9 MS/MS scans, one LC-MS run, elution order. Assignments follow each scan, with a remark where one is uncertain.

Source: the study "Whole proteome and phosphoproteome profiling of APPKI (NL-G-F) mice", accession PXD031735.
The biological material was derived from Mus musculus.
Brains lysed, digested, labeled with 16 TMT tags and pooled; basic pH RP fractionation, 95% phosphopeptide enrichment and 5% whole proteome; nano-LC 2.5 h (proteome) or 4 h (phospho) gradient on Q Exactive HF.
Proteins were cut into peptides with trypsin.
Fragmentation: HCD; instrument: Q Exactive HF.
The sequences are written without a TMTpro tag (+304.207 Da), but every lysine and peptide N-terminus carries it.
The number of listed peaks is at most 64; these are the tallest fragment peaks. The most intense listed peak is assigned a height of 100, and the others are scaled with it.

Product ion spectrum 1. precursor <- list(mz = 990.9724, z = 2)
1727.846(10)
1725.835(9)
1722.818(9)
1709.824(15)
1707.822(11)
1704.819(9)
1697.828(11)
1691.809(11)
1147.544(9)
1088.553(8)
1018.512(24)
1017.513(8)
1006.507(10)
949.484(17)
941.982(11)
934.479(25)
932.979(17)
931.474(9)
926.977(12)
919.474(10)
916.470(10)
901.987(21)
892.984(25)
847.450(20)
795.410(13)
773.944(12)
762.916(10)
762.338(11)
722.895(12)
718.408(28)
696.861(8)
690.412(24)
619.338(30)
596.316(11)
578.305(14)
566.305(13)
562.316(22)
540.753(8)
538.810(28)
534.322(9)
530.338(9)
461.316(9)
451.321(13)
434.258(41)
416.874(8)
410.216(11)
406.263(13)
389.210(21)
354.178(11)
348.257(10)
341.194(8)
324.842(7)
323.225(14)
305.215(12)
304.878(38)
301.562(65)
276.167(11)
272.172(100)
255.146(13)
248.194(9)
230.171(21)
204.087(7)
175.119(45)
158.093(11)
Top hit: EQGVESPGAQPASS[Phospho]PR [98%]
Molecular formula: C73[13C]7H131N22[15N]2O32P
Theoretical neutral mass: 1979.9274 Da
Assignments:
175.119,y1
272.172,y2
434.258,b1
562.316,b2
619.338,b3
718.408,b4
847.450,b5
934.479,b6
1088.553,b8
158.093,y1-NH3
255.146,y2-NH3
341.194,y3-H3PO4
596.316,y6-H3PO4
795.410,y8-H3PO4
949.484,y10-H3PO4
916.470,b6-H2O
406.263,a1
534.322,a2
690.412,a4
941.982,precursor-H3PO4^2
354.178,internal-PGAQ
305.215,whole tag

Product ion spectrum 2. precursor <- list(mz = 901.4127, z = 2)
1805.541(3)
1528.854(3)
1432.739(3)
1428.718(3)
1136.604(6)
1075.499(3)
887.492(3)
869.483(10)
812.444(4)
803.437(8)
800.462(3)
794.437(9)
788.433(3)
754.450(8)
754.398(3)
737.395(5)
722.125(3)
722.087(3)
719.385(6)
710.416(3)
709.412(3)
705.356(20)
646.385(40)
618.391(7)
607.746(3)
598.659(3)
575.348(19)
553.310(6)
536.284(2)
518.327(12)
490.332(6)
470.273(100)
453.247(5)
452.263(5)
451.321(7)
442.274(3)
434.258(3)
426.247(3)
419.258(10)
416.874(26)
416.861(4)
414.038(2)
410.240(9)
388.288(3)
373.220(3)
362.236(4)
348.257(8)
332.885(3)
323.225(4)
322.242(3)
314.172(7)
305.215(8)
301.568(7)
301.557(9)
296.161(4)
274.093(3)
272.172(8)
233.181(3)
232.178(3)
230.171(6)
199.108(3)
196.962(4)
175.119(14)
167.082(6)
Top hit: GGVGAPGS[Phospho]PST[Phospho]PPTR [85%]; or GGVGAPGSPS[Phospho]T[Phospho]PPTR [10%]
Molecular formula: C64[13C]7H119N19[15N]2O29P2
Theoretical neutral mass: 1800.8133 Da
Assignments, taking the likeliest candidate:
175.119,y1
373.220,y3
470.273,y4
362.236,b1
419.258,b2
518.327,b3
575.348,b4
646.385,b5
800.462,b7
452.263,y4-H2O
453.247,y4-NH3
553.310,y5-H3PO4
737.395,y7-H3PO4
869.483,b8-H3PO4
490.332,a3
618.391,a5
199.108,internal-PT
296.161,internal-PPT
305.215,whole tag

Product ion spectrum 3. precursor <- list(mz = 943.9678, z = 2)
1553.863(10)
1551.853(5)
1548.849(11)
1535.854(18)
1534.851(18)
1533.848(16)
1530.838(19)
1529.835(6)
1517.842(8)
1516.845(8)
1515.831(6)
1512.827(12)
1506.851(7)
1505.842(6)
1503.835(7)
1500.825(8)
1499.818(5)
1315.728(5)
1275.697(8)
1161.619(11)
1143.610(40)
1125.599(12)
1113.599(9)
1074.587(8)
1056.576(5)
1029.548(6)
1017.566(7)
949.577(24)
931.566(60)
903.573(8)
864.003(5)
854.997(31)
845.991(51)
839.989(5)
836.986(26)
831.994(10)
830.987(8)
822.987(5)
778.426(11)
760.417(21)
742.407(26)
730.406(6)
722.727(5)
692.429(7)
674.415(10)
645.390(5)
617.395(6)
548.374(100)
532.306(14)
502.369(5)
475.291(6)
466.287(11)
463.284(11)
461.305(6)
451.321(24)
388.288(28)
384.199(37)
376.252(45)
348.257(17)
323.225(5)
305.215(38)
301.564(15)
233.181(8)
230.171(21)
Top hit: ASS[Phospho]LDTRGS[Phospho]PK [95%]
Molecular formula: C61[13C]14H131N17[15N]4O30P2
Theoretical neutral mass: 1885.9197 Da
Assignments:
451.321,y1
548.374,y2
1029.548,y6
376.252,b1
463.284,b2
617.395,y3-H3PO4
674.415,y4-H3PO4
931.566,y6-H3PO4
466.287,y6-H3PO4^2
532.306,b3-H3PO4
645.390,b4-H3PO4
760.417,b5-H3PO4
1017.566,b7-H3PO4
1074.587,b8-H3PO4
348.257,a1
305.215,whole tag

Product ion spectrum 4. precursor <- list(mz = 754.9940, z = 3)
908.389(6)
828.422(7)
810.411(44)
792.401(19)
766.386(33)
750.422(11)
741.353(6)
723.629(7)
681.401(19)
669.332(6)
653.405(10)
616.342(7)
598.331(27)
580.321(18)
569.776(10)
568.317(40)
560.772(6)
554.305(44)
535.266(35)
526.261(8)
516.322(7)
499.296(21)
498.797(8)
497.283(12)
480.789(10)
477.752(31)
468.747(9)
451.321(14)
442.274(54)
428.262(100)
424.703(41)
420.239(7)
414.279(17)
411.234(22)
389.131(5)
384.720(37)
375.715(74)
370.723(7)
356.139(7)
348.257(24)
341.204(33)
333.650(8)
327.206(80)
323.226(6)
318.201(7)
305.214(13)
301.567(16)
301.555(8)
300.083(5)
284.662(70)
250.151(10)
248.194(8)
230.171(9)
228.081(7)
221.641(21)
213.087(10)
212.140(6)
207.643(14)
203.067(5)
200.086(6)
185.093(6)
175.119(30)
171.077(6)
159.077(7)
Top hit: HGS[Phospho]LSADDSTPDTS[Phospho]PGVR [98%]
Molecular formula: C80[13C]7H142N24[15N]2O40P2
Theoretical neutral mass: 2261.9527 Da
Assignments:
175.119,y1
428.262,y4
908.389,y8
442.274,b1
221.641,b1^2
499.296,b2
250.151,b2^2
333.650,b3^2
411.234,y4-NH3
497.283,y5-H3PO4
598.331,y6-H3PO4
810.411,y8-H3PO4
568.317,b3-H3PO4
284.662,b3-H3PO4^2
681.401,b4-H3PO4
341.204,b4-H3PO4^2
384.720,b5-H3PO4^2
424.703,b5-H2O^2
420.239,b6-H3PO4^2
477.752,b7-H3PO4^2
535.266,b8-H3PO4^2
414.279,a1
159.077,internal-SA
185.093,internal-PD-CO
203.067,internal-DS
213.087,internal-PD
389.131,internal-SADD
305.214,whole tag

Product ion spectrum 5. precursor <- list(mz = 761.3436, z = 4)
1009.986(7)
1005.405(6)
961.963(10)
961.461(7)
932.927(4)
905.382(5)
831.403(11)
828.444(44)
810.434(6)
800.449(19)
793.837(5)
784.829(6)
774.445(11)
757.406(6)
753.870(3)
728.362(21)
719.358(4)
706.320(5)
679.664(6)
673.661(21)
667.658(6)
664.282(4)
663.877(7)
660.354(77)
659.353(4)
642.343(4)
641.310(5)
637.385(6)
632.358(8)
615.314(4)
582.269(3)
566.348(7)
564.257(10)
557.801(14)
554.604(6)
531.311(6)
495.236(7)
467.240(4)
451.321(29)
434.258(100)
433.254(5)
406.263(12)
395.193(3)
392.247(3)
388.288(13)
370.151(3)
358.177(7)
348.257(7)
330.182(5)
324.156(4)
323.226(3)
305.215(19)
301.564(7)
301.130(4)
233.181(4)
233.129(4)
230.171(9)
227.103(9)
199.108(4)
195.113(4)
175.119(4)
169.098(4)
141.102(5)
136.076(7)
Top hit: EPEPAPPYHS[Phospho]PEDS[Phospho]RDHADK [80%]; or EPEPAPPY[Phospho]HSPEDS[Phospho]RDHADK [15%]
Assignments, taking the likeliest candidate:
451.321,y1
566.348,y2
637.385,y3
774.445,y4
434.258,b1
531.311,b2
660.354,b3
757.406,b4
828.444,b5
557.801,y7-H3PO4^2
615.314,y8-H3PO4^2
728.362,y10-H3PO4^2
642.343,b3-H2O
810.434,b5-H2O
406.263,a1
632.358,a3
800.449,a5
141.102,internal-PA-CO
169.098,internal-PA
195.113,internal-PP
199.108,internal-PE-CO
227.103,internal-PE
301.130,internal-YH
324.156,internal-PEP
358.177,internal-PPY
395.193,internal-PEPA
495.236,internal-PPYH
136.076,imm Y
305.215,whole tag

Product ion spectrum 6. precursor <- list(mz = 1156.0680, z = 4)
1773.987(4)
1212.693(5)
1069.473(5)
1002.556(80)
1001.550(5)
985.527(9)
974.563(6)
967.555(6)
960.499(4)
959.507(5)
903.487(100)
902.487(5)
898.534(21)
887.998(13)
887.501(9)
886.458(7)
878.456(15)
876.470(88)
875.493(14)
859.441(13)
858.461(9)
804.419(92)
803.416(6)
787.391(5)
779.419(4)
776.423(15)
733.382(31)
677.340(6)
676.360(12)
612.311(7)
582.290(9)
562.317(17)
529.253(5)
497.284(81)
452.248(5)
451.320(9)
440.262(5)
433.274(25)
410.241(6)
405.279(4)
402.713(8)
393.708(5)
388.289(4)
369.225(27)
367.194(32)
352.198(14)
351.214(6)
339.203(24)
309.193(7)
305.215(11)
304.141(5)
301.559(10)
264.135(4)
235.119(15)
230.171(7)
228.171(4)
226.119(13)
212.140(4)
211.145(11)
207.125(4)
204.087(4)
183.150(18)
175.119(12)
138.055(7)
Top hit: QENGAVVPLQAGDGEEGPAPQPHS[Phospho]PPSTKT[Phospho]PPANGAPPR [55%]; or QENGAVVPLQAGDGEEGPAPQPHS[Phospho]PPS[Phospho]TKTPPANGAPPR [25%]; or QENGAVVPLQAGDGEEGPAPQPHS[Phospho]PPST[Phospho]KTPPANGAPPR [10%]
Assignments, taking the likeliest candidate:
175.119,y1
369.225,y3
440.262,y4
497.284,y5
779.419,y8
876.470,y9
433.274,b1
562.317,b2
676.360,b3
733.382,b4
804.419,b5
903.487,b6
1002.556,b7
1212.693,b9
351.214,y3-H2O
352.198,y3-NH3
859.441,y9-NH3
959.507,y10-H3PO4
1773.987,y15-H3PO4
887.501,y15-H3PO4^2
787.391,b5-NH3
886.458,b6-NH3
985.527,b7-NH3
405.279,a1
776.423,a5
875.493,a6
974.563,a7
183.150,internal-PL-CO
207.125,internal-PH-CO
211.145,internal-PL
226.119,internal-PQ
235.119,internal-PH
339.203,internal-PLQ
410.241,internal-PLQA
582.290,internal-PLQAGD
305.215,whole tag
887.998,y15-H3PO4^2+i

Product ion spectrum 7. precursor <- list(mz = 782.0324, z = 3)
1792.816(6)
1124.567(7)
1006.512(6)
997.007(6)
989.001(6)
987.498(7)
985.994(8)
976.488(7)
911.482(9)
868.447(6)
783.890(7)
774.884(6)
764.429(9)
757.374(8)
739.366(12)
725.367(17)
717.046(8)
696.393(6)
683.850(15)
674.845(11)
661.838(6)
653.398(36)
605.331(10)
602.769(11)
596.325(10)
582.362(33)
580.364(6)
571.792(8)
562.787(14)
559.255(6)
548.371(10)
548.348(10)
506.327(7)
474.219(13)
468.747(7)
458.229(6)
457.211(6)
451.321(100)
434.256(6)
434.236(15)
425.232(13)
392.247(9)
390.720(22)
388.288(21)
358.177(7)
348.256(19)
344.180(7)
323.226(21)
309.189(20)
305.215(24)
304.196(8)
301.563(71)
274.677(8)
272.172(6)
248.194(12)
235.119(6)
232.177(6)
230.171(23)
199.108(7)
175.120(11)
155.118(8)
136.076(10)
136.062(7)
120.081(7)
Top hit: SRS[Phospho]YS[Phospho]STSIEEAMK [40%]; or SRS[Phospho]YSSTS[Phospho]IEEAMK [20%]; or SRS[Phospho]YSS[Phospho]TSIEEAMK [20%]; or SRS[Phospho]YSST[Phospho]SIEEAMK [15%]
Assignments, taking the likeliest candidate:
451.321,y1
582.362,y2
653.398,y3
911.482,y5
392.247,b1
548.348,b2
274.677,b2^2
358.177,b3^2
764.429,y4-H2O
309.189,b3-H3PO4^2
390.720,b4-H3PO4^2
474.219,b5-H3PO4^2
136.076,imm Y
305.215,whole tag

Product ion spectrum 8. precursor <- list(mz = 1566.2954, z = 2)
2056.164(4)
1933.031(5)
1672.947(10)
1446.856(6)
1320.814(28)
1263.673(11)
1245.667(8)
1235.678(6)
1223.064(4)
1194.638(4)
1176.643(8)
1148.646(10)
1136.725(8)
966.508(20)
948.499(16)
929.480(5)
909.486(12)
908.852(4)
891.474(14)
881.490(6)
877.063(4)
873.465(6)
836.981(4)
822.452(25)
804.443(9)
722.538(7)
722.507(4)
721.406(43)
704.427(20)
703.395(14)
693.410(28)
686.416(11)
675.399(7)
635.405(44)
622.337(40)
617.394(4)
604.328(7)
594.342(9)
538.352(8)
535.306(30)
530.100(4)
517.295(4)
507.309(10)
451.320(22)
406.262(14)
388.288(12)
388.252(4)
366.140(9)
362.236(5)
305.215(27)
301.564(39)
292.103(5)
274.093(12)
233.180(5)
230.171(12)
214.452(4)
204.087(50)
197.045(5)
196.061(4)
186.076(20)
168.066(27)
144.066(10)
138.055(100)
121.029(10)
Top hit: TESVTSGPLSPEGS[Phospho]PSKS[Phospho]PSK [90%]; or TESVTSGPLS[Phospho]PEGSPSKS[Phospho]PSK [5%]
Molecular formula: C110[13C]21H220N26[15N]6O50P2
Theoretical neutral mass: 3130.5658 Da
Assignments, taking the likeliest candidate:
451.320,y1
538.352,y2
635.405,y3
406.262,b1
535.306,b2
622.337,b3
721.406,b4
822.452,b5
909.486,b6
966.508,b7
1176.643,b9
1263.673,b10
617.394,y3-H2O
704.427,y4-H3PO4
1136.725,y5-H3PO4
1320.814,y7-H3PO4
929.480,y12-H3PO4^2
517.295,b2-H2O
604.328,b3-H2O
703.395,b4-H2O
804.443,b5-H2O
891.474,b6-H2O
948.499,b7-H2O
1245.667,b10-H2O
507.309,a2
594.342,a3
693.410,a4
881.490,a6
1148.646,a9
1235.678,a10
305.215,whole tag

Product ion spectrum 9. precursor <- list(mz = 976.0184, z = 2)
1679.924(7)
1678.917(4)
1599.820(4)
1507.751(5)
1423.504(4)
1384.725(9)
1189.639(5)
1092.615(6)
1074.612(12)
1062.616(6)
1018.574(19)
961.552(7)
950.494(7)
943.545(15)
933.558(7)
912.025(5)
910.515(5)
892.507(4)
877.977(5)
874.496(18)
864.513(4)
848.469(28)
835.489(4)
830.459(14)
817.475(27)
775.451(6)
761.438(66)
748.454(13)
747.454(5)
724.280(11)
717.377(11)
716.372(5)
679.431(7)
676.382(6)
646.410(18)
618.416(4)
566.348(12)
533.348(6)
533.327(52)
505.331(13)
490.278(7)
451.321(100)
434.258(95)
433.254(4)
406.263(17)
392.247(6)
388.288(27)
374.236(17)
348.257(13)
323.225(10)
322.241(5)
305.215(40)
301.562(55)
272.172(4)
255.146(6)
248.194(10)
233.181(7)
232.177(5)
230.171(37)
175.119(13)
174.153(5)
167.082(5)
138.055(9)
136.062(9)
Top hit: EVLDSLGSS[Phospho]LDK [90%]; or EVLDSLGS[Phospho]SLDK [10%]
Molecular formula: C69[13C]14H142N15[15N]4O31P
Theoretical neutral mass: 1950.0208 Da
Assignments, taking the likeliest candidate:
451.321,y1
566.348,y2
679.431,y3
434.258,b1
533.327,b2
646.410,b3
761.438,b4
848.469,b5
961.552,b6
1018.574,b7
748.454,y4-H3PO4
835.489,y5-H3PO4
892.507,y6-H3PO4
1092.615,y8-H3PO4
830.459,b5-H2O
943.545,b6-H2O
406.263,a1
505.331,a2
618.416,a3
933.558,a6
305.215,whole tag